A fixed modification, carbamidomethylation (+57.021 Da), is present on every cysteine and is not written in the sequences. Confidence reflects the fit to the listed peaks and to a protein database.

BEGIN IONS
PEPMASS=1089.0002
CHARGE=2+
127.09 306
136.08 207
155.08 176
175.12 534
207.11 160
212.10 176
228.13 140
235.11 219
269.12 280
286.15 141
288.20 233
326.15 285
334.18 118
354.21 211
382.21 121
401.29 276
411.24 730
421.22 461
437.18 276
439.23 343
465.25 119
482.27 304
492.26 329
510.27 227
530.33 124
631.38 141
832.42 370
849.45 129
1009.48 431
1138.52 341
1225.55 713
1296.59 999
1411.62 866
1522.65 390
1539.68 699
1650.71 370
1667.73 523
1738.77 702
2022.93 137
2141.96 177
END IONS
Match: GPGGGLAQQDASECW(diox)TEIIR (confidence 0.90)
Formula: C90H141N27O34S
Monoisotopic mass: 2175.9855 Da
Error: +0.2 ppm
Explained intensity: 88%
Bond coverage: 18 of 19
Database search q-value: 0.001
Protein match: Ubiquitin carboxyl-terminal hydrolase (LOC118265897, A0A2H1WNJ8)
Residues: 190-209
Species: Spodoptera frugiperda
Order taken from the database: G1-P2
Peak assignments: [(1296.59, "y10"), (1411.62, "y11"), (411.24, "a6"), (1225.55, "y9"), (1738.77, "y14"), (1539.68, "y12"), (175.12, "y1"), (1667.73, "y13"), (421.22, "b6-H2O"), (1009.48, "y7"), (1522.65, "y12-NH3"), (1650.71, "y13-NH3"), (832.42, "y6-NH3"), (439.23, "b6"), (1138.52, "y8"), (492.26, "b7-H2O"), (127.09, "a2"), (482.27, "a7"), (326.15, "b5"), (269.12, "b4"), (401.29, "y3"), (288.20, "y2"), (510.27, "b7"), (212.10, "b3"), (155.08, "b2"), (631.38, "y5"), (228.13, "internal GGL"), (2022.93, "y18"), (849.45, "y6"), (530.33, "y4"), (382.21, "internal PGGGL")]

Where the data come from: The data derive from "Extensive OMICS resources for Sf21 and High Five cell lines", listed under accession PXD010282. The study covers Spodoptera frugiperda and Trichoplusia ni. Sample details: strain: Sf21; material: cells; extract: tryptic peptides, high pH reversed-phase prefractionated; method: MaxQuant Andromeda peak list, HCD FTMS. Protein digestion was performed with trypsin. Fragments with a clear isotope pattern were recalculated as singly charged ions.